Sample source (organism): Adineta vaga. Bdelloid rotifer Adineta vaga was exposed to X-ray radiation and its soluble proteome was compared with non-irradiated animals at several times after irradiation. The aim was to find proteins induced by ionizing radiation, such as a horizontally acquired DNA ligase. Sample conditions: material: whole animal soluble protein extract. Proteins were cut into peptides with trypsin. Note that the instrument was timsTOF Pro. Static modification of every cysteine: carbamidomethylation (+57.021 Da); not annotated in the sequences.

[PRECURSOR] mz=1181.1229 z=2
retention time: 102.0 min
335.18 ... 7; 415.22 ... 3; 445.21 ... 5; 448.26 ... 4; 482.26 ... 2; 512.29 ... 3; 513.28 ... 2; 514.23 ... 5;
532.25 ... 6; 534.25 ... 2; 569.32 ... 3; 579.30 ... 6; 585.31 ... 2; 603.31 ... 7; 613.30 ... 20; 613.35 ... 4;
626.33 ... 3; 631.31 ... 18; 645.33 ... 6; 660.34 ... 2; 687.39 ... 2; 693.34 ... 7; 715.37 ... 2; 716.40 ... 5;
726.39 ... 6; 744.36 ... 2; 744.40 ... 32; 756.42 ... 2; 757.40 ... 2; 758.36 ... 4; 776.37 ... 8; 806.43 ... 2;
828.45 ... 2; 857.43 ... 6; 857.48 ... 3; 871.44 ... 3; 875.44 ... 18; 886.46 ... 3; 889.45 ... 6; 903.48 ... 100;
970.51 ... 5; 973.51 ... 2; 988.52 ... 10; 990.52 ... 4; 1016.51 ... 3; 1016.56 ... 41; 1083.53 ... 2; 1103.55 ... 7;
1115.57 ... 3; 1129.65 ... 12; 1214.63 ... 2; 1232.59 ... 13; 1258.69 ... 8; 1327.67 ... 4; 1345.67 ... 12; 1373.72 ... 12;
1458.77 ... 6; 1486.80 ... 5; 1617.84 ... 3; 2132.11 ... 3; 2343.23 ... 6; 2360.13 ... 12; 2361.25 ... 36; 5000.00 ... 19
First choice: MVVDSVLMLDELLPLNMIGMK 98%
Formula: C104H181N23O30S4; Monoisotopic mass: 2360.2228 Da; Precursor error: +3.6 ppm; Matched intensity: 78%; Bonds covered: 15 of 20; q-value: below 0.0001; Observed mass: 2360.231 Da
Fragment matches:
y3	335.18
y4	448.26
y5	579.30
y6	693.34
y7	806.43
y8	903.48
y9	1016.56
y10	1129.65
y11	1258.69
y12	1373.72
y13	1486.80
y14	1617.84
b4	445.21
b5	532.25
b6	631.31
b7	744.40
b8	875.44
b9	988.52
b10	1103.55
b11	1232.59
b12	1345.67
b13	1458.77
y8-17	886.46
b5-18	514.23
b6-18	613.30
b7-18	726.39
b8-18	857.43
b9-18	970.51
b12-18	1327.67
a7	716.40
parent	2361.25
int. DSVL	415.22
int. PLNMI	569.32